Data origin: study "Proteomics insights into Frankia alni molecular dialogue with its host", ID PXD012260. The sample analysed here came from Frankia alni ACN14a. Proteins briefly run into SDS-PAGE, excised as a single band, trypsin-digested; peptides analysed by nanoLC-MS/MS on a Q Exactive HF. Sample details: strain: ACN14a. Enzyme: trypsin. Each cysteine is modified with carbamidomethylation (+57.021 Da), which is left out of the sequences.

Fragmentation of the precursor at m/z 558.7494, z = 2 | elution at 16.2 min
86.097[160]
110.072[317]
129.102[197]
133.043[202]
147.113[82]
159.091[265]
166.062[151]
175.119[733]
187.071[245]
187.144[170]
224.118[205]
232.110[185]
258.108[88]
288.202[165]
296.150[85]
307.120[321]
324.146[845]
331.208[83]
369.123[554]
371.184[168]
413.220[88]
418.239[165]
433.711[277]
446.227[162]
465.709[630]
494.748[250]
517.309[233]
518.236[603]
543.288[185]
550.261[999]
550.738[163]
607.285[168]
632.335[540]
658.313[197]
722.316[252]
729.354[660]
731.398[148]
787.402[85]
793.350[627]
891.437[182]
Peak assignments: 175.119 -> y1; 550.261 -> y4; 607.285 -> y5; 722.316 -> y6; 793.350 -> y7; 465.709 -> y8++; 324.146 -> b2; 543.288 -> y5-CH4SO; 658.313 -> y6-CH4SO; 729.354 -> y7-CH4SO; 433.711 -> y8-CH4SO++; 296.150 -> a2; 187.071 -> int(AD); 110.072 -> immonium H; 159.091 -> immonium W
Suggested sequence: WHADGEM[+15.9949]VR
Estimated confidence: 0.99
Mods: oxidation on M7; Chemical formula: C47H69N15O15S; Monoisotopic mass: 1115.4818 Da; Error: +2.2 ppm; Share of listed intensity explained: 55%; Backbone bonds with an ion: 6 of 8; Organism: Frankia alni; Measured neutral mass: 1115.484 Da; Order not fixed by the main ion series: E6-V8